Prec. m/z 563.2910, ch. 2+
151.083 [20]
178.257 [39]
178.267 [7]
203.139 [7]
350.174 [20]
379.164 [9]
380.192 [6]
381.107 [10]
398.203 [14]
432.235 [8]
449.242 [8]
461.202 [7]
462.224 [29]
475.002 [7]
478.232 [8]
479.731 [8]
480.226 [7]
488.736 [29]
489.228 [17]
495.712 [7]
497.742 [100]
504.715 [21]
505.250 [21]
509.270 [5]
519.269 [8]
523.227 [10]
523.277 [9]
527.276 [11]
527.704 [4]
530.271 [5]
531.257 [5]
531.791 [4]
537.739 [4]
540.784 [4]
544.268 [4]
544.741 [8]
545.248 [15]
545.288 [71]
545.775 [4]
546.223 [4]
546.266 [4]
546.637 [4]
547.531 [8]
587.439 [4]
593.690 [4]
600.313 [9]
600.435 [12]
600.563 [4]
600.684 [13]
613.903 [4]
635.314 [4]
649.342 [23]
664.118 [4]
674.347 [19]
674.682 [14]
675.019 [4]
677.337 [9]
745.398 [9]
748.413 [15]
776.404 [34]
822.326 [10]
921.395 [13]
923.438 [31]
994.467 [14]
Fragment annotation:
| m/z | ion |
|---|---|
| 203.139 | y2 |
| 350.174 | y3 |
| 380.192 | b7-NH3++ |
| 432.235 | b3 |
| 449.242 | y4 |
| 462.224 | b8++ |
| 488.736 | b9-H2O++ |
| 489.228 | b9-NH3++ |
| 497.742 | b9++ |
| 519.269 | b4 |
| 649.342 | a6 |
| 677.337 | b6 |
| 748.413 | a7 |
| 776.404 | b7 |
| 923.438 | b8 |
| 994.467 | b9 |
Candidate: RFQSSAVM[Oxidation]AL (confident)
PTMs: oxidation on M8
Monoisotopic mass: 1124.5648 Da
Share of listed intensity explained: 42%
Bonds covered: 6 of 9
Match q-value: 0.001

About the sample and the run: The biological material was derived from Homo sapiens. Keep in mind that nobody digested this sample with a protease before measuring it. Data were collected with CID fragmentation on Orbitrap Fusion Lumos.